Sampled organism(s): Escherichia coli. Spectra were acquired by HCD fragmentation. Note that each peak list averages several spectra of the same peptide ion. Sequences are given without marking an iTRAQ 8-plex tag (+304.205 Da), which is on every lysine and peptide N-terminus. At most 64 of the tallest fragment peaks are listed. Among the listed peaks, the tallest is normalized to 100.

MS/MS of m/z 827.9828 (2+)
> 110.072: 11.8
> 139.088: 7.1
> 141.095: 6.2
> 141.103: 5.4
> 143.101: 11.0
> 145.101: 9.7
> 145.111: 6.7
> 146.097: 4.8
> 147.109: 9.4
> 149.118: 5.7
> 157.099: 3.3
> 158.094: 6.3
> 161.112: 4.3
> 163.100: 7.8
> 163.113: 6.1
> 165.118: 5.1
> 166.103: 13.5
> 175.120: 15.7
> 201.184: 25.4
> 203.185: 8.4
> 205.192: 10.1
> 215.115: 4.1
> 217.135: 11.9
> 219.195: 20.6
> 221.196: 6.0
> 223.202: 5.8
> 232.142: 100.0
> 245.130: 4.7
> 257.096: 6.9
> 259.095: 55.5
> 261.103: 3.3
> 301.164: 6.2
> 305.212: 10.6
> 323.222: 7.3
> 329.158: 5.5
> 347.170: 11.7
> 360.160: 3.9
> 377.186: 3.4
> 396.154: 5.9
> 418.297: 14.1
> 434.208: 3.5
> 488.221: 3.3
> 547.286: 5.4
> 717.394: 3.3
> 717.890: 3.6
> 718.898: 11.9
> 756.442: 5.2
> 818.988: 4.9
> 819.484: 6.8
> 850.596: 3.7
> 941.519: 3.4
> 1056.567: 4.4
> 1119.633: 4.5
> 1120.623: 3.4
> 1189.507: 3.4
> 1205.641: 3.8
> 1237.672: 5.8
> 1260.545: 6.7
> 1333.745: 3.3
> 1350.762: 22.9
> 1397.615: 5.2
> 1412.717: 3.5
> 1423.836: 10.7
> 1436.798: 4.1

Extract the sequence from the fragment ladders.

Given a precursor m/z of 827.9828 and a charge of 2+, the neutral mass equals 1653.951 Da.

Starting from water plus a proton (19.018), the y series reads from the C-terminus:
y1 175.120: +156.102 = R
y2 232.142: +57.022 = G
y3 347.170: +115.028 = a gap consistent with D
y4 434.208: +87.038 = S
y5 547.286: +113.078 = L/I
y(n) 1237.672: +690.386 = an unread stretch
Subtract the last y ion from the whole peptide (MH+): 417.29 = L/I with the terminal +304.21

b ladder, read from the N-terminal end, beginning with a proton (1.007):
b1 418.297: +417.290 = L/I with the terminal +304.21
b2 850.596: +432.299 = K(+304.21)
b(n) 1423.836: +573.240 = an unread stretch
Remaining mass between the last b ion and MH+ - H2O: 213.11 = possibly G + R, or N + V (order not shown)

b 850.596 plus y 547.286 differs from the neutral mass plus two protons by 258.08 = a gap consistent with E + E

From these steps alone: LK[258.08]LS[115.028]GR. Leu and Ile weigh the same, so both are written L.

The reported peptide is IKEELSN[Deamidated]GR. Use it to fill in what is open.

258.08 Da is EE, whose residues add up to 258.085.
115.028 Da is N[Deamidated], whose residues add up to 115.027.
Peptide mass: 1653.951 Da (calculated).

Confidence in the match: firm, 99%
Fragment assignments: 232.14: y2, 175.12: y1, 418.30: b1, 347.17: y3, 1423.84: b7, 305.21: intact tag, 819.48: p-NH3 2+, 158.09: y1-NH3, 1237.67: y8, 329.16: y3-H2O, 547.29: y5, 818.99: p-H2O 2+, 215.12: y2-NH3, 850.60: b2, 434.21: y4